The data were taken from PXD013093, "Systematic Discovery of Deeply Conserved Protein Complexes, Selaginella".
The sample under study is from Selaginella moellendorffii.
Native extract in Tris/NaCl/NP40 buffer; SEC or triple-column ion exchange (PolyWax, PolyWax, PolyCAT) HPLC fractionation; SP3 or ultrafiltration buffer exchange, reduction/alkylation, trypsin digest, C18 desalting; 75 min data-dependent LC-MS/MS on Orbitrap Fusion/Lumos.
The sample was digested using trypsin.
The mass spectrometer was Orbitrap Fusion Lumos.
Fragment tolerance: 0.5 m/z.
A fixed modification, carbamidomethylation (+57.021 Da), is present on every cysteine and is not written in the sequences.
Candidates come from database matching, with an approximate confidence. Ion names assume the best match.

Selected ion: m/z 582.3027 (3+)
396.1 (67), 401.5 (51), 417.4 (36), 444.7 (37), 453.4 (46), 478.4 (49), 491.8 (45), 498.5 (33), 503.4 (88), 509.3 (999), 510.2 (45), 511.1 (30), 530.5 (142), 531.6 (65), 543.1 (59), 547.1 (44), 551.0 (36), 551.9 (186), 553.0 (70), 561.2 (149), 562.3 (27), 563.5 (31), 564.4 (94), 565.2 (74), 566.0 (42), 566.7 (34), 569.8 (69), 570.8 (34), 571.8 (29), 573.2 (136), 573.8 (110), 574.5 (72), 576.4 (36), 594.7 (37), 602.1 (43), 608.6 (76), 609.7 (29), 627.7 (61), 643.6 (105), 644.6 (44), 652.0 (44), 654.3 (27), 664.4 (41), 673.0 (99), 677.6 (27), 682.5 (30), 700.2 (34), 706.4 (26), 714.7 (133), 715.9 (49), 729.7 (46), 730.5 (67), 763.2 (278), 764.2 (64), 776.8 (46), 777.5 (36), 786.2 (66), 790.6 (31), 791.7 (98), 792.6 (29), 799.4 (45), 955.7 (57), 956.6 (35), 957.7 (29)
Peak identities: 401.5 is y3 +LIR; 530.5 is y4 +E; 643.6 is y5 +I; 790.6 is y6 +M[+15.9949]; 714.7 is y12^2; 763.2 is y13^2 +P; 509.3 is y13^3; 791.7 is y14^2 +G; 955.7 is b9; 551.9 is b10^2 +M[+15.9949]; 673.0 is b12^2 +IE; 531.6 is y4 isotope; 644.6 is y5 isotope; 956.6 is b9 isotope
Potential peptides:
* YGPPKPEGEM[+15.9949]IELIR - high, 99%
Formula: C78H125N19O24S; Precursor error: -0.2 ppm; Explained intensity: 47%; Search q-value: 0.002; Measured neutral mass: 1743.886 Da; Termini: one end was not made by the enzyme; Order taken from the database: P4-E9, L13-R15